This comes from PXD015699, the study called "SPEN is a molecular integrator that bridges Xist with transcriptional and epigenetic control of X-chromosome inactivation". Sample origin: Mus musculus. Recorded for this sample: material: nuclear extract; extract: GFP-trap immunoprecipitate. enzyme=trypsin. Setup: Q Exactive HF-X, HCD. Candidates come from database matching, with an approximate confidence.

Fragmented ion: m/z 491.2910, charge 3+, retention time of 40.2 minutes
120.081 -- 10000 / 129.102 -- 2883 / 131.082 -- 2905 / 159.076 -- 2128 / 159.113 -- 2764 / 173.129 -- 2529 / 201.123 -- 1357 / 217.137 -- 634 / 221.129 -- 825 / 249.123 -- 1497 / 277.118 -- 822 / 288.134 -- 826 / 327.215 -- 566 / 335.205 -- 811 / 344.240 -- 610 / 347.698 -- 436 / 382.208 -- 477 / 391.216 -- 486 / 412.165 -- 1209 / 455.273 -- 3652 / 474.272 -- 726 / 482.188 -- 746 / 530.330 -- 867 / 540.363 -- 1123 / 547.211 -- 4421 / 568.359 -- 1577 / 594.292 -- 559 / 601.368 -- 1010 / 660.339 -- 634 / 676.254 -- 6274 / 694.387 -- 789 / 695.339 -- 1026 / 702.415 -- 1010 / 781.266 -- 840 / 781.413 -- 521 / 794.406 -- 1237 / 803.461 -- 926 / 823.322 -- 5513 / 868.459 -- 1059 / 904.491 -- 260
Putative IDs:
- RGLQITTTAAQIAK: near certain, 99%
Mods: none; Molecular formula: C63H114N20O20; Precursor error: -0.4 ppm; Intensity explained: 23%; Protein: Adenomatous polyposis coli protein (Apc, Q61315); Residues: 874-887; Species: Mus musculus; Precursor neutral mass: 1470.851 Da; Order not shown by the fragments: R1-L3, A10-K14
What each peak is: [(129.102, "y1-H2O"), (201.123, "y2-NH3"), (327.215, "b3"), (335.205, "b6^2"), (455.273, "b4"), (530.330, "y5"), (540.363, "a5"), (568.359, "b5"), (601.368, "y6"), (702.415, "y7"), (803.461, "y8")]